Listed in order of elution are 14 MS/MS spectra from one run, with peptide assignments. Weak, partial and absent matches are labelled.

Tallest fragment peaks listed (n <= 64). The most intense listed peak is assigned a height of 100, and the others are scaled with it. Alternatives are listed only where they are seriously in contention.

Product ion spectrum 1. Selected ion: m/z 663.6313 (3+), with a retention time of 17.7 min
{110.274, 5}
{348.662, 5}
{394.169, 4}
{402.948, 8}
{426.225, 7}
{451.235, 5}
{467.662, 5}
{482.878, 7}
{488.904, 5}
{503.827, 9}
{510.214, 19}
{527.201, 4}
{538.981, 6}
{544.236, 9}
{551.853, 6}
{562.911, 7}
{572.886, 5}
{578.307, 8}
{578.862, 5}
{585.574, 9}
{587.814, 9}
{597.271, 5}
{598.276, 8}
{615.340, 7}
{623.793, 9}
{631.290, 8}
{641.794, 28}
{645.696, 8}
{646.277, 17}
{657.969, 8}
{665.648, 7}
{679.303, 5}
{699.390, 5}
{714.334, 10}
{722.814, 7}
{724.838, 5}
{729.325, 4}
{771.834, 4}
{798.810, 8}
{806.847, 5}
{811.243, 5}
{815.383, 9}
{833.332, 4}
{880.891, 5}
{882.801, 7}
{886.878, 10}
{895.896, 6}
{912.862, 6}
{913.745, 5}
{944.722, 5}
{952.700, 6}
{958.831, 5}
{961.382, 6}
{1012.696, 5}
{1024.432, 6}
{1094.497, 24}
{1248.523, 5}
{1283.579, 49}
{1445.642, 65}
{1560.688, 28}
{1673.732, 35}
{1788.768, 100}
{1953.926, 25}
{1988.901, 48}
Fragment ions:
426.225,y3 +HNR
598.276,y5 +GD
1094.497,y9
641.794,y11^2+ +ST
1445.642,y12 +Y
1673.732,y14 +NN
1788.768,y15 +D
544.236,b5
724.838,b13^2+
714.334,y12-18^2+
771.834,y13-17^2+
527.201,b5-17
657.969,prec-17^3+
Suggested sequence: SLDNNYSTPNERGDHNR (very high, 99%)
Modifications: none
Intensity explained: 40%

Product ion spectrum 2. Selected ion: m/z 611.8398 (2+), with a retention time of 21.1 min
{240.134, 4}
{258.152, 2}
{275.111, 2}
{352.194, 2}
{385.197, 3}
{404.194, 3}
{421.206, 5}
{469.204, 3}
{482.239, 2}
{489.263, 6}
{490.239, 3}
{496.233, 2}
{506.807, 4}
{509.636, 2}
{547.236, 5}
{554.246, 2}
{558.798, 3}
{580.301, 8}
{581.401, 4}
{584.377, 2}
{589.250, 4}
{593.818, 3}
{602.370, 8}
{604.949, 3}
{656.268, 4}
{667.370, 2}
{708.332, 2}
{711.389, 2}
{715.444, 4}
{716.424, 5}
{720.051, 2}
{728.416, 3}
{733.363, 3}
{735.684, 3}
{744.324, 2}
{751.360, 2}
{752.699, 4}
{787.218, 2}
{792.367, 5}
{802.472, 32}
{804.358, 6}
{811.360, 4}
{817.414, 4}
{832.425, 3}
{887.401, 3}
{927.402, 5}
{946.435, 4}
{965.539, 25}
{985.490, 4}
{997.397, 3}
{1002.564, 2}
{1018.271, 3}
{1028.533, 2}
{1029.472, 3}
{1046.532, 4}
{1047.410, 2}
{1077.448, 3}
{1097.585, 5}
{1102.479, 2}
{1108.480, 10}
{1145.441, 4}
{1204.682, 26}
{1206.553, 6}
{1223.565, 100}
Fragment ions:
715.444,y6
802.472,y7 +S
965.539,y8 +Y
421.206,b3 +EKY
240.134,b2-18
Suggested sequence: EKYSLVEAKR (high, 90%)
Modifications: none
Intensity explained: 18%

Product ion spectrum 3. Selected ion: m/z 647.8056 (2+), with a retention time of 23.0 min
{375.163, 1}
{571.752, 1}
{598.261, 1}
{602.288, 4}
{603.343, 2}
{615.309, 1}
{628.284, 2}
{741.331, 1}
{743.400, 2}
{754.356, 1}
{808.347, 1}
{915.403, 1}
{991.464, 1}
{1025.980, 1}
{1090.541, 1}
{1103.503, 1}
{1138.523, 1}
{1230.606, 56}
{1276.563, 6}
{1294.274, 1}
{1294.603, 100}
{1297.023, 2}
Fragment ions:
603.343,y5
991.464,y9
1138.523,y10 +M[Oxidation]
1294.603,prec
Suggested sequence: RM[Oxidation]GESDDSILR (high, 90%)
Modifications: oxidation on M2
Intensity explained: 55%

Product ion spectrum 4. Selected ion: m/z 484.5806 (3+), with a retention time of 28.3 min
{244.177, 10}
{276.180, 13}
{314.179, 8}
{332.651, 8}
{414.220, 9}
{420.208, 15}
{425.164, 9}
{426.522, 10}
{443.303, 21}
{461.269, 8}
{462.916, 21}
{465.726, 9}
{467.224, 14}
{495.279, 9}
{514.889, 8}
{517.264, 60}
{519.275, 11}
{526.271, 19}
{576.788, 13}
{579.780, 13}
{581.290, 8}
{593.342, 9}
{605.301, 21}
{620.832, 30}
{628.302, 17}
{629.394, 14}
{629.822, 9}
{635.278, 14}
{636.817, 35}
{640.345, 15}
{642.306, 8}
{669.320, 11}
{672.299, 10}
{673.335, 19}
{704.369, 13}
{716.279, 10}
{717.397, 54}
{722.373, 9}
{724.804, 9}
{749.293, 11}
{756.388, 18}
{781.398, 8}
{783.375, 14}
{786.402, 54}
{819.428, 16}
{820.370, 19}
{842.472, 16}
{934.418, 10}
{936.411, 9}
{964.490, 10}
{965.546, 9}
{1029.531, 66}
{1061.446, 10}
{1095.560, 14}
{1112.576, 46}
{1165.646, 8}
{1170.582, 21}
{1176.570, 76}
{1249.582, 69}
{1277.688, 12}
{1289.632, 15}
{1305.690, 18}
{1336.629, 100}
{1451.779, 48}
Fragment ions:
443.303,y4
1029.531,y9
1176.570,y10 +M[Oxidation]
635.278,b5
965.546,y9-64
1112.576,y10-64
579.780,y10-18^2+
Suggested sequence: FKM[Oxidation]PDM[Oxidation]NIKAPK (moderate, 80%)

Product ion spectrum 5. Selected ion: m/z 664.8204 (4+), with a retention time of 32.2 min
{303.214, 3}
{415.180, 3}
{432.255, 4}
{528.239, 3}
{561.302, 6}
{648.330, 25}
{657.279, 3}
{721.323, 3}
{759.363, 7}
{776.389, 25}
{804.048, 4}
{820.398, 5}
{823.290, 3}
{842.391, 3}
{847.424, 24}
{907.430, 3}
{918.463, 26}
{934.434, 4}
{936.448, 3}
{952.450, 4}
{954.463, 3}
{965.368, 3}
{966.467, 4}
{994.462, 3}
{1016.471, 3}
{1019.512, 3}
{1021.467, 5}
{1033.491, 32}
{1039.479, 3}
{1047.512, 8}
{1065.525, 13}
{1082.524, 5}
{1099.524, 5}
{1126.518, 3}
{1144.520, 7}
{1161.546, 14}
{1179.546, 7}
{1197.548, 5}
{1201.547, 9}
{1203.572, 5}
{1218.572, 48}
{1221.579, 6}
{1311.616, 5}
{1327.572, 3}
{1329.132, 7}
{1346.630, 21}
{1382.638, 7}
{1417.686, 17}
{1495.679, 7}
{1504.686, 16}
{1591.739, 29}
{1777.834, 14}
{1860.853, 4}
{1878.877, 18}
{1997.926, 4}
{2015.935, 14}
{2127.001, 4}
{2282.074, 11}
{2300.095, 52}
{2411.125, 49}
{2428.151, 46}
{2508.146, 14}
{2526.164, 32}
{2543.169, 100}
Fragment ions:
303.214,y2 +KR
432.255,y3 +E
561.302,y4 +E
648.330,y5 +S
776.389,y6 +Q
847.424,y7 +A
918.463,y8 +A
1033.491,y9 +D
1161.546,y10 +Q
1218.572,y11 +G
1346.630,y12 +Q
1417.686,y13 +A
1504.686,y14 +S
1591.739,y15 +S
1777.834,y17 +SV
1878.877,y18 +T
2015.935,y19 +H
2300.095,y22 +GNL
2428.151,y23 +Q
2543.169,y24 +D
528.239,b5
966.467,b9
1065.525,b10 +V
759.363,y6-17
1016.471,y9-17
1144.520,y10-17
1201.547,y11-17
1860.853,y18-18
1997.926,y19-18
2282.074,y22-18
2411.125,y23-17
2526.164,y24-17
1047.512,b10-18
1221.579,b12-18
1039.479,b21-18^2+
Suggested sequence: LDQGNLHTSVSSAQGQDAAQSEEKR (very high, 99%)
Modifications: none
Intensity explained: 84%

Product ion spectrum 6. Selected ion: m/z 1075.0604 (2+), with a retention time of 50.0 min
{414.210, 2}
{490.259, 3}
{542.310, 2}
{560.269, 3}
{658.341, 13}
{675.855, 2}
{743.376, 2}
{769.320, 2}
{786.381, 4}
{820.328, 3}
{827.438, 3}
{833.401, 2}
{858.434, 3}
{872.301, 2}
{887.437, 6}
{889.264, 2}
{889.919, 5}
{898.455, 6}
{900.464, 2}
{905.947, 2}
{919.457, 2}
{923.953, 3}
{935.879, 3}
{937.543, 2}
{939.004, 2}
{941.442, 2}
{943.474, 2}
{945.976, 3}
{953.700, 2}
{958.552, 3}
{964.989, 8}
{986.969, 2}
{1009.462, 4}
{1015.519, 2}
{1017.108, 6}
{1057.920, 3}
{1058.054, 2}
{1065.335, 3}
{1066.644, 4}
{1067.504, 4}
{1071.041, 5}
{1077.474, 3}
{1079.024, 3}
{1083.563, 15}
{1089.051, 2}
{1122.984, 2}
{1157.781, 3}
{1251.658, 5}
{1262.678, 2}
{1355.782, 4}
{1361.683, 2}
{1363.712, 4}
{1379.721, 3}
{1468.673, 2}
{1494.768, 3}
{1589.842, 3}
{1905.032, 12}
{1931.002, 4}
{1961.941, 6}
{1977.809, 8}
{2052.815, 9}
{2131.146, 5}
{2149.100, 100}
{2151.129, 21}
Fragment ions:
658.341,y6
887.437,y8 +TQ
1083.563,y10 +PV
1251.658,y12 +PA
1379.721,y13 +Q
1589.842,y15 +PL
560.269,b6
898.455,b9 +PLQ
1262.678,b13
1363.712,b14 +T
1015.519,b20^2+
1361.683,y13-18
2149.100,prec
Suggested sequence: TATGTQPLQPAPVTQPPKEST (high, 90%)
Modifications: none
Intensity explained: 46%

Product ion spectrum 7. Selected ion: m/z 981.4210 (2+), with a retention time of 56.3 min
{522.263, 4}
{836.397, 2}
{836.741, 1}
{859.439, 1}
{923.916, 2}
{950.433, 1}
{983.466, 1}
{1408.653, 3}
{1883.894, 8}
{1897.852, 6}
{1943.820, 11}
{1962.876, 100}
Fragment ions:
522.263,y4
1408.653,y11
Suggested sequence: M[Oxidation]QYDWSDRNLDYPSR (low, 60%)

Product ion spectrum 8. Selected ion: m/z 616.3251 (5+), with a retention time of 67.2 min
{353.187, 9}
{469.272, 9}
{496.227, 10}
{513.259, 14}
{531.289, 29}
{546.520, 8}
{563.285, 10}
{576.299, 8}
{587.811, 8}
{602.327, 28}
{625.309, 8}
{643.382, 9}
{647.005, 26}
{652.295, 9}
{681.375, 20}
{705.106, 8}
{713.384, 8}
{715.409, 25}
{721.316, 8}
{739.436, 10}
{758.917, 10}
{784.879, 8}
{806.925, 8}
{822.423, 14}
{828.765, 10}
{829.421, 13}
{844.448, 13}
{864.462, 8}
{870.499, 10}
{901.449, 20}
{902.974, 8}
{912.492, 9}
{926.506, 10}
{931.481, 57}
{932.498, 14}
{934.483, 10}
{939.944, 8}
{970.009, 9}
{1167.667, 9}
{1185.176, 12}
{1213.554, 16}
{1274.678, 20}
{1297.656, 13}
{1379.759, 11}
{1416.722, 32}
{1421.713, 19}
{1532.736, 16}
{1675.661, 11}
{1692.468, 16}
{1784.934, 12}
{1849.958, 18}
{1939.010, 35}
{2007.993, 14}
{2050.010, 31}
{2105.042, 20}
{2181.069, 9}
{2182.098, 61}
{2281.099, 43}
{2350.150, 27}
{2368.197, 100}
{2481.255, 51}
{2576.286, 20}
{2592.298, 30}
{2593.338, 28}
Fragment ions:
531.289,y4
602.327,y5 +A
715.409,y6 +I
844.448,y7 +E
931.481,y8 +S
1274.678,y11 +NTK
1939.010,y17
970.009,y17^2+
647.005,y17^3+
2182.098,y19 +DQ
2368.197,y21 +SV
2481.255,y22 +I
469.272,b4
806.925,y14-17^2+
864.462,y15-17^2+
1784.934,y16-17
2050.010,y18-17
2350.150,y21-18
2592.298,y23-17
1416.722,y25-18^2+
829.421,b15-18^2+
Suggested sequence: VQQLQISVDQHGDNLKNTKSEIAELNR (high, 90%)
Modifications: none
Intensity explained: 53%

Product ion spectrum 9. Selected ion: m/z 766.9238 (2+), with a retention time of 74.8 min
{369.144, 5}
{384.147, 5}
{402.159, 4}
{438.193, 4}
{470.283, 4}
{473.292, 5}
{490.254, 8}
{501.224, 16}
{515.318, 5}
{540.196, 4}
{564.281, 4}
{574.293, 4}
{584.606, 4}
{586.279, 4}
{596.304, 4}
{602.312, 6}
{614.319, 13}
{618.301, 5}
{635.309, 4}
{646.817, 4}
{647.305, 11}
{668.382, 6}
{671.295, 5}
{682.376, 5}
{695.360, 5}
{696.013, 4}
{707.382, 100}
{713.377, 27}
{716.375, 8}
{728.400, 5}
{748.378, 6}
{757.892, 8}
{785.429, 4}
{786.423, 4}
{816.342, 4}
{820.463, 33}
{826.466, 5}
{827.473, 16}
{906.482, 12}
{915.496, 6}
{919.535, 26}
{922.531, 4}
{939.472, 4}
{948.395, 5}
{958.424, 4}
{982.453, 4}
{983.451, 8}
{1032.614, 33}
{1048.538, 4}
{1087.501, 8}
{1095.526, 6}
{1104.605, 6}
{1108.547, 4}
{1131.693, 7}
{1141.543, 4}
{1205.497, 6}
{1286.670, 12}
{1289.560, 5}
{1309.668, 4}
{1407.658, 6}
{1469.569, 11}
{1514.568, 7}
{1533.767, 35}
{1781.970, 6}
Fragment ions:
707.382,y7
820.463,y8 +L
919.535,y9 +V
1032.614,y10 +L
1131.693,y11 +V
402.159,b5
501.224,b6 +V
614.319,b7 +L
713.377,b8 +V
826.466,b9 +L
384.147,b5-18
596.304,b7-18
695.360,b8-18
Suggested sequence: AGDSAVLVLPPSPGPR (high, 90%)
Modifications: none
Intensity explained: 46%

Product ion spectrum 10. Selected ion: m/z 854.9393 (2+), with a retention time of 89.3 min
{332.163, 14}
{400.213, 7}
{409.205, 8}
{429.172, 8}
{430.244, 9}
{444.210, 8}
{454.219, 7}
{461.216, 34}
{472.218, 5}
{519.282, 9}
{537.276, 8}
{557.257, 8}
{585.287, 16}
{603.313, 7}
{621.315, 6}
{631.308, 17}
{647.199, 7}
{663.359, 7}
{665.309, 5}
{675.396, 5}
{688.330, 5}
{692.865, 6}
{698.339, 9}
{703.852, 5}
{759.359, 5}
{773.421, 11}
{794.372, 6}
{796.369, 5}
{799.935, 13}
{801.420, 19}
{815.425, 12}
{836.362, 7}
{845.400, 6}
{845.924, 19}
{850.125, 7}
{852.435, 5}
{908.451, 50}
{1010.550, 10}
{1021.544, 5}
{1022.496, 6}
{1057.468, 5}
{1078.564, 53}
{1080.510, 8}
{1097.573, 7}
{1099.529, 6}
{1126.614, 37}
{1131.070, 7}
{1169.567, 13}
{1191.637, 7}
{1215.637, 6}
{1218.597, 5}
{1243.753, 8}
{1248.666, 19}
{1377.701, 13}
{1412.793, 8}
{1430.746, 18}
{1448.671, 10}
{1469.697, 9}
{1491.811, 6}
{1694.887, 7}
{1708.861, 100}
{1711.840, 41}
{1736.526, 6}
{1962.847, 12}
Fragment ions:
908.451,y9
1021.544,y10 +I
1078.564,y11 +G
1191.637,y12 +I
1248.666,y13 +G
1377.701,y14 +E
332.163,b3 +M[Oxidation]AL
631.308,b6 +EGI
688.330,b7 +G
801.420,b8 +I
603.313,a6
773.421,a8
845.924,prec-18^2+
1708.861,prec
Suggested sequence: M[Oxidation]ALEGIGIGSGQLGFSR (high, 90%)
Modifications: oxidation on M1
Intensity explained: 41%

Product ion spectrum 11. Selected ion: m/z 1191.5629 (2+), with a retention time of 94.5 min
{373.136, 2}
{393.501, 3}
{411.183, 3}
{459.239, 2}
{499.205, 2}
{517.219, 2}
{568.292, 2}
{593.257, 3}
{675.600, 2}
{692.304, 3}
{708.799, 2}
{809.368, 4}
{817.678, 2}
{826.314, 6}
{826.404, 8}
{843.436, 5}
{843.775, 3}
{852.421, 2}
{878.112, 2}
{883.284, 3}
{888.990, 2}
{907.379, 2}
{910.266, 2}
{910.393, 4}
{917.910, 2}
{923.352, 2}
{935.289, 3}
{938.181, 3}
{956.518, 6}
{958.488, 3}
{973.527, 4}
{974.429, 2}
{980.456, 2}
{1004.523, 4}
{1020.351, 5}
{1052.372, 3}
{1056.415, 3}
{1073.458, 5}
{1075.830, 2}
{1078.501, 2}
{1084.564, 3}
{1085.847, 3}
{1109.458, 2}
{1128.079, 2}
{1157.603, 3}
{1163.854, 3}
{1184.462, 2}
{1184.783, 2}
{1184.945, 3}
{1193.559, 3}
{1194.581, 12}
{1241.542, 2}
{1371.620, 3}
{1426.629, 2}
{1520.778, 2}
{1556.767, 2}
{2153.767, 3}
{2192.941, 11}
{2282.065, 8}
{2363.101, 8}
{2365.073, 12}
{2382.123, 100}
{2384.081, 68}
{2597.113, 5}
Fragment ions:
1241.542,y10
1426.629,y12 +QG
517.219,b5
843.436,b8 +LNV
956.518,b9 +I
1084.564,b10 +Q
1556.767,b15
499.205,b5-18
826.404,b8-17
2382.123,prec
Suggested sequence: SSNEVLNVIQGNTTVDELM[Oxidation]M[Oxidation]R (high, 90%)
Modifications: oxidation on M19 and oxidation on M20
Intensity explained: 35%

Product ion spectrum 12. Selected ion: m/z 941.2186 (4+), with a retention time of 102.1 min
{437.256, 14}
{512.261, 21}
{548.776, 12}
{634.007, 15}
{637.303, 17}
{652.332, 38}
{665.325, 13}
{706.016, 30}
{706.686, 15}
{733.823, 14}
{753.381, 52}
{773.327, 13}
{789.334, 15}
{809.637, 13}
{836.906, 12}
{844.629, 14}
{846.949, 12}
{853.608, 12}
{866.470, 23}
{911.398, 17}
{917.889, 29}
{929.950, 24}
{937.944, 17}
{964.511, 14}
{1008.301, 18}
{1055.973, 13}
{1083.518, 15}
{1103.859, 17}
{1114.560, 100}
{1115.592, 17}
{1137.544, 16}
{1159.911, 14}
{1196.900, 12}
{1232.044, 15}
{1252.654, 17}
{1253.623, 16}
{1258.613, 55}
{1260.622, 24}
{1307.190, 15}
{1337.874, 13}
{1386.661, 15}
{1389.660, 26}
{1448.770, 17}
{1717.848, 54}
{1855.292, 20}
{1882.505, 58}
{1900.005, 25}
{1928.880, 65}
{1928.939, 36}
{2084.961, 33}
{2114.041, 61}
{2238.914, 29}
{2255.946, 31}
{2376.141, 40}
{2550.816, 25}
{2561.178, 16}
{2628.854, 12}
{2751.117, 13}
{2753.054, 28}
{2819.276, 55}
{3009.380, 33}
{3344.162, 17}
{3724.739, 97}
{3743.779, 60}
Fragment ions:
437.256,y3 +YVR
652.332,y5 +SQ
753.381,y6 +T
866.470,y7 +L
1114.560,y9 +TM[Oxidation]
1258.613,y11 +GS
1386.661,y12 +Q
1252.654,b11
1717.848,b16
2114.041,b19 +PLW
2376.141,b21 +DF
2561.178,b23 +QG
3009.380,b27
548.776,y9-18^2+
Suggested sequence: EHSLIKPYQGVGSSSM[Oxidation]PLWDFQGSTM[Oxidation]LTSQYVR (high, 90%)
Modifications: oxidation on M16 and oxidation on M26
Intensity explained: 31%

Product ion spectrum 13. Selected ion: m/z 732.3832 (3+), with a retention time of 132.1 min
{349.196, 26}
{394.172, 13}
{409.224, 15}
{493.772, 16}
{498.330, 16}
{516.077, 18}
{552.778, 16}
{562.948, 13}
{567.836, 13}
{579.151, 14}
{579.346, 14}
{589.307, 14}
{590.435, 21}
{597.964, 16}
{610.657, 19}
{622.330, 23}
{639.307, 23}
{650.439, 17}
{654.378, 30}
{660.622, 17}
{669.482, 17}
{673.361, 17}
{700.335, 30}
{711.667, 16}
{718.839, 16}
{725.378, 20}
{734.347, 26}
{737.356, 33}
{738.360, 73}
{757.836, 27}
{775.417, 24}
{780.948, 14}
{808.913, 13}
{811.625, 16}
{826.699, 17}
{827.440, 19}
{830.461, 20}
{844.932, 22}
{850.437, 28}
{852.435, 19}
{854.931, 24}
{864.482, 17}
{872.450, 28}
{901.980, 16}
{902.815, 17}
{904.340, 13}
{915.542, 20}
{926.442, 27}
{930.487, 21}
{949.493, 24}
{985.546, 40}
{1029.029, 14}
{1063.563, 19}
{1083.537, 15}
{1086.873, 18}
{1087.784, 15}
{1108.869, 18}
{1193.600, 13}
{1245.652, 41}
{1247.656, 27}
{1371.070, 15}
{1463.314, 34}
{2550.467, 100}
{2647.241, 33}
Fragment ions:
409.224,y3 +AYR
622.330,y6 +GGV
737.356,y7 +D
850.437,y8 +L
949.493,y9 +V
1063.563,y10 +N
725.378,b7
872.450,b8 +F
985.546,b9 +I
673.361,b12^2+ +FNV
1193.600,y11-17
Suggested sequence: KVDEPGVFIFNVLDGGVAYR (high, 90%)
Modifications: none
Intensity explained: 18%

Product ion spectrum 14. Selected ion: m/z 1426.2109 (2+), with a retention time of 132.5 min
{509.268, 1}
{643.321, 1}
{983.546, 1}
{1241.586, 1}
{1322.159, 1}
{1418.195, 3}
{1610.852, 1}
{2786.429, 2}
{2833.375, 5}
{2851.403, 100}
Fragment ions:
509.268,y4
1610.852,y14
1241.586,b11
2851.403,prec
Suggested sequence: NPNAM[Oxidation]LVNLEEPLASTYQDILYQAK (low, 60%)

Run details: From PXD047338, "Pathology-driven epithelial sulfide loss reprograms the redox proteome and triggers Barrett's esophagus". The origin of the sample is Homo sapiens. Recorded for this sample: material: esophageal biopsy. Enzyme: trypsin. MS instrument: timsTOF Pro 2.